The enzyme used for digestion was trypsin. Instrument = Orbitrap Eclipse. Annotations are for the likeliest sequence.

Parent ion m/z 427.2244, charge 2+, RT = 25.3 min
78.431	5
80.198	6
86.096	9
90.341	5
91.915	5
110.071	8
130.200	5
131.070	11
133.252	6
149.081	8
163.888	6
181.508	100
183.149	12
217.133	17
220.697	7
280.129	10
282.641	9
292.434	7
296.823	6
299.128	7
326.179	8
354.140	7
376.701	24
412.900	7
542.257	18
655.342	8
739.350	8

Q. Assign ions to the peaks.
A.
y3 +HAV	326.18
y5 +SE	542.26
y6 +I	655.34
y7^2 +P	376.70
internal-SEH	354.14
Imm-L/I	86.10
Imm-H	110.07

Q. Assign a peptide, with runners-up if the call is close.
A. TPISEHAV
How sure: near certain, 99%